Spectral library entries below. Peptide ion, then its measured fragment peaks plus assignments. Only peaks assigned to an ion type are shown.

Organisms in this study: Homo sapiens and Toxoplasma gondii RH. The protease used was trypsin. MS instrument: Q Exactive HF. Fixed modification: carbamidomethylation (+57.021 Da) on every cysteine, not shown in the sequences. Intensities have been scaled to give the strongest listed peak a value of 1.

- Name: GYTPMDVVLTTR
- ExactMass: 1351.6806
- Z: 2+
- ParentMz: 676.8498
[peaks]
136.076  0.056 immonium Y, 175.119  0.097 y1, 193.098  0.056 a2, 221.093  0.026 b2, 344.126  0.043 int. PMD, 377.211  0.031 y3, 443.196  0.027 int. PMDV, 490.300  0.073 y4,
516.285  0.070 y9 2+, 557.796  0.034 y10-H2O 2+, 589.371  0.171 y5, 648.335  0.035 y11 2+, 668.328  0.038 prec-NH3 2+, 688.439  0.197 y6, 803.469  0.485 y7, 934.500  0.403 y8,
976.495  0.060 b9, 1031.560  1.000 y9
Assignment confidence: secure, 99%

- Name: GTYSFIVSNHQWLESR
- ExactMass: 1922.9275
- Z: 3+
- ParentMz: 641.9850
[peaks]
110.072  0.036 immonium H, 120.081  0.090 immonium F, 136.076  0.157 immonium Y, 175.120  0.088 y1, 235.107  0.047 int. SF, 262.151  0.083 y2, 304.131  0.048 b3-H2O, 348.192  0.041 int. SFI,
391.199  0.029 y3, 478.243  0.043 y7 2+, 504.280  0.040 y4, 511.254  0.039 int. YSFI, 526.751  0.027 y8-NH3 2+, 570.264  0.079 y9-NH3 2+, 578.779  0.177 y9 2+, 619.800  0.152 y10-NH3 2+,
628.316  0.355 y10 2+, 651.322  0.045 b6-H2O, 676.344  0.097 y11-NH3 2+, 684.851  0.212 y11 2+, 690.358  0.397 y5, 758.394  0.162 y12 2+, 793.392  0.053 y13-NH3 2+, 801.396  0.311 y6-NH3,
818.417  0.528 y6, 955.478  0.391 y7, 1069.517  0.185 y8, 1156.553  1.000 y9, 1255.613  0.726 y10
Assignment confidence: secure, 99%

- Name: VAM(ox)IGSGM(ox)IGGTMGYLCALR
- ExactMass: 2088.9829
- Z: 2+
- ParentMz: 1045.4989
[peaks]
175.119  0.017 y1, 318.149  0.049 b3, 359.241  0.011 y3, 424.256  0.011 b5-CH4SO, 519.270  0.026 y4, 557.277  0.014 b6-H2O, 562.279  0.011 y10-H2O 2+, 632.352  0.039 y5,
715.347  0.032 b8-CH4SO, 779.341  0.015 b8, 795.408  0.042 y6, 852.442  0.138 y7, 878.421  0.018 y17-NH3 2+, 983.474  0.107 y8, 1084.526  0.103 y9, 1141.558  0.269 y10,
1198.573  1.000 y11, 1311.656  0.361 y12, 1538.736  0.225 y15-CH4SO, 1595.765  0.544 y16-CH4SO, 1602.731  0.146 y15, 1659.760  0.208 y16
Assignment confidence: secure, 99%

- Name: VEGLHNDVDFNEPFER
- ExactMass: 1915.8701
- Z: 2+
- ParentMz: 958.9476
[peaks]
110.072  0.019 immonium H, 175.119  0.021 y1, 229.118  0.014 b2, 252.111  0.014 int. HN, 286.140  0.043 b3, 308.173  0.010 int. GLH, 367.138  0.020 int. HND, 437.213  0.011 int. EGLH,
466.207  0.014 int. HNDV, 508.290  0.061 a5, 531.259  0.044 y4-NH3, 536.284  0.063 b5, 548.284  0.235 y4, 650.325  0.029 b6, 677.330  0.049 y5, 751.325  0.087 y12-NH3 2+,
759.835  0.336 y12 2+, 765.354  0.094 b7, 791.370  0.077 y6, 844.882  0.090 y14 2+, 864.420  0.040 b8, 900.409  0.079 y15-H2O 2+, 909.413  0.054 y15 2+, 920.429  0.013 y7-H2O,
938.437  0.467 y7, 950.436  0.129 prec-NH3 2+, 979.455  0.081 b9, 1053.465  0.416 y8, 1152.533  0.356 y9, 1240.561  0.043 b11, 1267.563  0.417 y10, 1364.574  0.170 y11-NH3,
1369.597  0.089 b12, 1381.606  1.000 y11, 1518.669  0.374 y12
Assignment confidence: secure, 99%

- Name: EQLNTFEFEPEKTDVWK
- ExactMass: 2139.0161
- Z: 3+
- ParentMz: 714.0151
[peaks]
120.081  0.046 immonium F, 147.113  0.022 y1, 159.092  0.023 immonium W, 216.098  0.020 int. NT, 221.129  0.026 int. TF-CO, 228.134  0.019 int. LN, 240.098  0.078 b2-H2O, 249.125  0.045 int. TF,
258.113  0.036 b2, 277.119  0.046 int. FE, 333.193  0.052 y2, 353.182  0.019 b3-H2O, 355.197  0.022 int. PEK, 378.167  0.027 int. TFE, 432.260  0.021 y3, 492.213  0.032 int. NTFE,
501.768  0.088 y8 2+, 547.288  0.026 y4, 557.285  0.043 y9-H2O 2+, 568.269  0.032 b5-H2O, 571.270  0.069 int. PEKTD, 630.328  0.048 y5-H2O, 639.827  0.022 y10 2+, 648.340  0.101 y5,
670.337  0.273 int. PEKTDV, 695.347  0.117 y11-H2O 2+, 704.351  0.109 y11 2+, 776.433  0.129 y6, 777.877  0.087 y12 2+, 828.398  0.102 y13 2+, 876.914  0.034 y14-NH3 2+, 905.469  0.051 y7,
984.515  0.043 y8-H2O, 1002.527  1.000 y8, 1113.564  0.133 y9-H2O, 1131.563  0.168 y9, 1260.607  0.093 y10-H2O, 1278.638  0.370 y10, 1407.677  0.210 y11
Assignment confidence: secure, 99%

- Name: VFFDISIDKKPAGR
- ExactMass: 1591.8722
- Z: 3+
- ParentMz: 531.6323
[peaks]
120.081  0.345 immonium F, 175.120  0.187 y1, 219.150  0.241 a2, 247.145  0.095 b2, 316.154  0.053 int. DIS, 400.231  0.496 y4, 410.169  0.072 int. FFD, 486.286  0.278 y9 2+,
528.327  0.347 y5, 542.827  0.219 y10 2+, 600.339  0.272 y11 2+, 656.423  0.627 y6, 673.880  0.171 y12 2+, 771.449  0.717 y7, 884.529  0.283 y8, 971.568  1.000 y9
Assignment confidence: secure, 99%